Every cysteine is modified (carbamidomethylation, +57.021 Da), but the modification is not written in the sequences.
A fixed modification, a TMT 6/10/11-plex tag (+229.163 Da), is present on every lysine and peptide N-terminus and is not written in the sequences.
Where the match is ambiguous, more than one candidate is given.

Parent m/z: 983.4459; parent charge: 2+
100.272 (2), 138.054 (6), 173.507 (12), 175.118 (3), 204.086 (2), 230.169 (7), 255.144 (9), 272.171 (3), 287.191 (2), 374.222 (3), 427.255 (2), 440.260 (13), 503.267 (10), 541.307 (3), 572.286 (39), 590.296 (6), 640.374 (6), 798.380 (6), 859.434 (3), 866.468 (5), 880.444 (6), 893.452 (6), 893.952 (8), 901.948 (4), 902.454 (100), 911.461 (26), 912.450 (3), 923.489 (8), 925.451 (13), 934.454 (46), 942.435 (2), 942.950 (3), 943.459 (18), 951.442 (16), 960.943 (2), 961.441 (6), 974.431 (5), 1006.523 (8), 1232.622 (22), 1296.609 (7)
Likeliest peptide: GSES[Phospho]PEM[Oxidation]GPEVTPAPR, confident, 99%
Mods: phosphorylation on S4 and oxidation on M7; Molecular formula: C76[13C]4H130N20[15N]O32PS; Calculated monoisotopic mass: 1964.8754 Da; Mass error: +1.0 ppm; Explained intensity: 49%; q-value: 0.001; Neutral mass: 1964.877 Da; Order taken from the database: P5-M7, P9-E10, P13-A14
Peaks accounted for:
  175.118 y1+ +R
  272.171 y2+ +P
  440.260 y4+ +PA
  541.307 y5+ +T
  640.374 y6+ +V
  866.468 y8+ +PE
  923.489 y9+ +G
  1296.609 y12+ +PEM[Oxidation]
  287.191 b1+ +G
  374.222 b2+ +S
  503.267 b3+ +E
  255.144 y2-NH3+
  1006.523 y10-CH4SO+
  1232.622 y12-CH4SO+
  572.286 b4-H3PO4+
  798.380 b6-H3PO4+
  934.454 precursor-H3PO4++
  951.442 precursor-CH4SO++
  974.431 precursor-H2O++
  230.169 tag ion

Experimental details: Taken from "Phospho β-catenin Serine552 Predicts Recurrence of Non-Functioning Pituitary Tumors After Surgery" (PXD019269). Sample: Homo sapiens. Experimental condition: material: pituitary tumour tissue; clinical group: non-functioning pituitary tumour; extract: TiO2 phosphopeptide enrichment; tmt channels: non-invasive/non-recurrent (126), invasive (127, 129), recurrent (130); fraction: bRPLC fraction 10. The peptides come from proteins digested with trypsin. Fragmentation was carried out by HCD, with LTQ Orbitrap as the instrument.